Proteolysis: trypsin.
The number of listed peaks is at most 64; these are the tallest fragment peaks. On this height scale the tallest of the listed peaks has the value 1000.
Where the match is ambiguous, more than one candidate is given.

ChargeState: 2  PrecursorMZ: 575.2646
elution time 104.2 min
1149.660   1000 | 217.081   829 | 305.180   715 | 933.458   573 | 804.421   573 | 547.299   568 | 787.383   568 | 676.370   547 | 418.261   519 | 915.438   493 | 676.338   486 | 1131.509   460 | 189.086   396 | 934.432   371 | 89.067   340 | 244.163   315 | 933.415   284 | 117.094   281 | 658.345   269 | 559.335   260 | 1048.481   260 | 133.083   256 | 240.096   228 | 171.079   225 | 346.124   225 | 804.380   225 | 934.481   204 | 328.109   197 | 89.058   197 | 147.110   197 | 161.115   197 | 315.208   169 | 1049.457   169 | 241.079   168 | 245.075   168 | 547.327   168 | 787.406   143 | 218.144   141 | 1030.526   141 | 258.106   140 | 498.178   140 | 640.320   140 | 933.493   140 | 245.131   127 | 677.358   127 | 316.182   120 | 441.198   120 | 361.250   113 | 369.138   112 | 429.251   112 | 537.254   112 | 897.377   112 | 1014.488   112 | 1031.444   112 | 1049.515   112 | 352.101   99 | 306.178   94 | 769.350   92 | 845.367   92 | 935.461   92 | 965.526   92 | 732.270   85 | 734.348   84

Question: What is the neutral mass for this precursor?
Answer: 1148.515 Da = 2 × (m/z − 1.00728).

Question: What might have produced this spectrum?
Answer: TDEQEELSAK
Confidence in the match: almost certain, 99%

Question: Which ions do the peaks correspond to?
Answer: 147.11 is y1, 189.09 is a2, 217.08 is b2, 240.10 is internal-EQ-H2O, 245.08 is internal-DE, 258.11 is internal-EQ, 305.18 is y3, 328.11 is b3-H2O, 346.12 is b3, 418.26 is y4, 547.30 is y5, 658.35 is y6-H2O, 676.34 is y6, 732.27 is b6, 787.38 is y7-NH3, 804.42 is y7, 845.37 is b7, 915.44 is y8-H2O, 933.46 is y8, 1031.44 is y9-NH3, 1048.48 is y9

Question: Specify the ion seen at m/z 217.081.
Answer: m/z 217.081 = b2; the first 2 residues (TD), charge 1+.

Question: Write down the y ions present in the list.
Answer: y1, y3, y4, y5, y6, y7, y8 and y9.